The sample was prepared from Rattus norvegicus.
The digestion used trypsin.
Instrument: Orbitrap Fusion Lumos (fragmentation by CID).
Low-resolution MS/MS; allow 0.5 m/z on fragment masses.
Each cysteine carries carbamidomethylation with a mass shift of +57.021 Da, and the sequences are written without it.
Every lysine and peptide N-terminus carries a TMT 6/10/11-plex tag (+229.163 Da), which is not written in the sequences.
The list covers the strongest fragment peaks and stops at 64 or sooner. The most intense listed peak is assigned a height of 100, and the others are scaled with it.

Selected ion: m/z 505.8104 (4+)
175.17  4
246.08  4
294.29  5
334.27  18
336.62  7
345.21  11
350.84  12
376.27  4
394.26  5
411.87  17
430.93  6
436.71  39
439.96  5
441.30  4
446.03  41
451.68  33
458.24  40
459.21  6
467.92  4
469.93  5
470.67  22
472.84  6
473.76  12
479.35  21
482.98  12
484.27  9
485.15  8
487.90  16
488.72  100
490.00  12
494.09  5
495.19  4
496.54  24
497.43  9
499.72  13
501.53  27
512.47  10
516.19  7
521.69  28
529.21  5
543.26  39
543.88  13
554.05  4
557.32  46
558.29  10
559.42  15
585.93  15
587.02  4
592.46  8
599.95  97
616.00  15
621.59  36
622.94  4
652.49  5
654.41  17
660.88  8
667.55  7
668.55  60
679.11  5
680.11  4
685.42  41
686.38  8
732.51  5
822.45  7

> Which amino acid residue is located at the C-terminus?
Arginine (R)

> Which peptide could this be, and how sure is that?
KLPCQLHQVIVAR 0.99

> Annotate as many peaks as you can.
y1 175.17
y2 246.08
b1²⁺ 294.29
y3 345.21
b2²⁺ 350.84
y7²⁺ 411.87
b7³⁺ 446.03
y4 458.24
y4 iso1 459.21
b4²⁺ 479.35
b8³⁺ 488.72
precursor-H2O⁴⁺ 501.53
b5²⁺ 543.26
y5 557.32
y5 iso1 558.29
a1 or b10³⁺ 559.42
b6²⁺ 599.95
y11²⁺ 660.88
b7²⁺ 668.55
y6 685.42
y6 iso1 686.38
b8²⁺ 732.51
y7 822.45

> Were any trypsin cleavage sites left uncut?
Total missed: 1 (after K1).

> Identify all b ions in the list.
b1, b2, b4, b5, b6, b7 and b8.